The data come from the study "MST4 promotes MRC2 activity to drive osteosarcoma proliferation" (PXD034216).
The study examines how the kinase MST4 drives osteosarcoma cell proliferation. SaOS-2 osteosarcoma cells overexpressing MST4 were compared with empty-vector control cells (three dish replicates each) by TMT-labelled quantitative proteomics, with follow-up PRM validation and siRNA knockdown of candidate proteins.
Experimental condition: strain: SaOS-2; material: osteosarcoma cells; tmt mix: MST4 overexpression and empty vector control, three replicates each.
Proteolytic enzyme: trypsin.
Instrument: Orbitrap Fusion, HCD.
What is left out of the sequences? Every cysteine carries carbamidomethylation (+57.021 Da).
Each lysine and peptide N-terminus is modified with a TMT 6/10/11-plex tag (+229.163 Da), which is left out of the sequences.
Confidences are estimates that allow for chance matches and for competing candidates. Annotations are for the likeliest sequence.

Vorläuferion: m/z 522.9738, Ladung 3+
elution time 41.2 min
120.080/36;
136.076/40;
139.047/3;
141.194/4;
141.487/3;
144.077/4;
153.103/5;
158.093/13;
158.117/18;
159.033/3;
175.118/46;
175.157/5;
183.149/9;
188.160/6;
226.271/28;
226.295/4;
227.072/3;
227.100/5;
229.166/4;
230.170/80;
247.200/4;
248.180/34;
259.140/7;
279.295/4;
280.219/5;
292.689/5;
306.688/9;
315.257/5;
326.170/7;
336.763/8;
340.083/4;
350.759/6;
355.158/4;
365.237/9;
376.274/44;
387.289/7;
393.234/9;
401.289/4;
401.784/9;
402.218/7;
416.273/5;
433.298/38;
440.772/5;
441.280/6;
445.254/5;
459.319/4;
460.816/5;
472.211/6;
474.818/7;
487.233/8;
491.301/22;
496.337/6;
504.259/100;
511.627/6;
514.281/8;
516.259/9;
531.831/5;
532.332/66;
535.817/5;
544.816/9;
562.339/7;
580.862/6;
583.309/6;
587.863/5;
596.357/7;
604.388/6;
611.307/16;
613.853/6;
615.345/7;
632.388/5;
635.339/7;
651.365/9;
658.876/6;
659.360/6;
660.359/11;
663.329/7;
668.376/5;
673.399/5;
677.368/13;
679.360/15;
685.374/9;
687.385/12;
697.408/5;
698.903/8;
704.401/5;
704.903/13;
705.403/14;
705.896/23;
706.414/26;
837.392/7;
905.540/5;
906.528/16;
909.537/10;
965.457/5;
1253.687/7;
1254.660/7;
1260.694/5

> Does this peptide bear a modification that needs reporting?
No, nothing to report.

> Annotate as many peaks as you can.
m/z 120.080: Imm-F
m/z 158.093: y1-NH3
m/z 175.118: y1
m/z 230.170: tag ion
m/z 259.140: y2-NH3
m/z 350.759: b2^2
m/z 401.289: b3^2
m/z 474.818: b4^2
m/z 487.233: y4-NH3
m/z 504.259: y4
m/z 532.332: b5^2
m/z 580.862: b6^2

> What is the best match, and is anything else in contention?
KLTFDPMTR (prob. 95%)

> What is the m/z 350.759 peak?
m/z 350.759 is b2^2: the first 2 residues (KL), charge 2+.

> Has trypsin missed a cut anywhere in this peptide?
Yes: after K1 (1 in all).

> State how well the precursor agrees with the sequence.
A theoretical m/z of 522.9741 puts the error at -0.6 ppm.